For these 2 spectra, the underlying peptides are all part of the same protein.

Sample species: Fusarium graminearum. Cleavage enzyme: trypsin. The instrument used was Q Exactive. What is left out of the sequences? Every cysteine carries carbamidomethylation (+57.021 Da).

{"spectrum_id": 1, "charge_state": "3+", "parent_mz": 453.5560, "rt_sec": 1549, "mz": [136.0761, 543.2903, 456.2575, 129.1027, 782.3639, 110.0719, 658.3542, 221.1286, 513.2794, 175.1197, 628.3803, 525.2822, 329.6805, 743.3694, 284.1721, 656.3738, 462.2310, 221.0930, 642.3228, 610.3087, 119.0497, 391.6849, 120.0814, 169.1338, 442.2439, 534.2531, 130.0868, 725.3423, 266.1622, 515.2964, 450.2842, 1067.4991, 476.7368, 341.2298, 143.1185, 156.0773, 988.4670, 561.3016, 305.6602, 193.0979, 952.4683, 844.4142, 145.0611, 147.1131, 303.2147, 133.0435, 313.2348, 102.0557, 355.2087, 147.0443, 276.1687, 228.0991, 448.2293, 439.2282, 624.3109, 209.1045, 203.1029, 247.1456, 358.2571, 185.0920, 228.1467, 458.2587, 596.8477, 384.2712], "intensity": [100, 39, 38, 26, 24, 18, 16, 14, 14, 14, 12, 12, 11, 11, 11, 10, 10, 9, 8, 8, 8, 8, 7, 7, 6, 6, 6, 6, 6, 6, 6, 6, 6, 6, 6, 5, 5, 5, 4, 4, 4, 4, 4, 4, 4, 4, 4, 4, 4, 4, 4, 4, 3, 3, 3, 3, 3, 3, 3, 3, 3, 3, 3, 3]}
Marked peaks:
| m/z | ion |
|---|---|
| 120.0814 | F immonium |
| 133.0435 | C(cam) immonium |
| 136.0761 | Y immonium |
| 175.1197 | y1 |
| 303.2147 | y2 |
| 305.6602 | y4^2+ |
| 391.6849 | y6^2+ |
| 439.2282 | y7-H2O^2+ |
| 448.2293 | y7^2+ |
| 450.2842 | y3 |
| 476.7368 | y8^2+ |
| 534.2531 | y9^2+ |
| 610.3087 | y4 |
| 725.3423 | y5 |
| 782.3639 | y6 |
| 952.4683 | y8 |
| 1067.4991 | y9 |
ID: KYN[Deamidated]GIGDCFKR (secure, 99%)

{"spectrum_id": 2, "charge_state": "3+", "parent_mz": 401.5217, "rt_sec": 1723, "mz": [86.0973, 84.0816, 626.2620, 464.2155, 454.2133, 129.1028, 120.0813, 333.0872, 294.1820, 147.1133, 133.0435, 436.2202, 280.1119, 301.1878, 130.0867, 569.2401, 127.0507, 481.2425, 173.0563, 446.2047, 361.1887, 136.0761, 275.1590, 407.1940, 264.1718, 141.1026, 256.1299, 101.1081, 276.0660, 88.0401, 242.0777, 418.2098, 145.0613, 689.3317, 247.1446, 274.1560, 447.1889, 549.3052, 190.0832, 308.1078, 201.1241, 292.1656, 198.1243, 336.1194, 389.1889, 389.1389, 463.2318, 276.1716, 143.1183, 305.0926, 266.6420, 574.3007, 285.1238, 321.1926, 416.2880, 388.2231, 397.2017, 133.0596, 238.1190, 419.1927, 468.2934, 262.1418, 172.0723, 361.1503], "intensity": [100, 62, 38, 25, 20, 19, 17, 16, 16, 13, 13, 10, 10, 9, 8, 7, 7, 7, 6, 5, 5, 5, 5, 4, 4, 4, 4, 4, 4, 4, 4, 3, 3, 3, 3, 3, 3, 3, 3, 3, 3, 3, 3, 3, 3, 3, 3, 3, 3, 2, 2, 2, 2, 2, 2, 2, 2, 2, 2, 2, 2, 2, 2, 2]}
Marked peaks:
| m/z | ion |
|---|---|
| 84.0816 | K-NH3 immonium |
| 86.0973 | L/I immonium |
| 88.0401 | D immonium |
| 101.1081 | a1 |
| 120.0813 | F immonium |
| 129.1028 | y1-H2O |
| 130.0867 | y1-NH3 |
| 133.0435 | C(cam) immonium |
| 136.0761 | Y immonium |
| 145.0613 | int. N[Deamidated]G-CO |
| 147.1133 | y1 |
| 173.0563 | int. N[Deamidated]G |
| 264.1718 | a2 |
| 274.1560 | b2-H2O |
| 276.0660 | int. DC |
| 276.1716 | y2-H2O |
| 280.1119 | int. CF-CO |
| 285.1238 | y4^2+ |
| 292.1656 | b2 |
| 294.1820 | y2 |
| 308.1078 | int. CF |
| 333.0872 | int. GDC |
| 336.1194 | int. YN[Deamidated]G |
| 407.1940 | b3 |
| 436.2202 | a4 |
| 446.2047 | b4-H2O |
| 447.1889 | b4-NH3 |
| 454.2133 | y3 |
| 464.2155 | b4 |
| 569.2401 | y4 |
| 626.2620 | y5 |
ID: KYN[Deamidated]GIGDCFK (secure, 99%)

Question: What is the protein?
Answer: ADP/ATP translocase (FUG_LOCUS355984, A0A2H3FKN8, Gibberella zeae).

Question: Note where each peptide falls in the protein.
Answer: KYNGIGDCFK (58-67), KYNGIGDCFKR (58-68).

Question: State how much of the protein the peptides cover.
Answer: 11/311 residues (4%).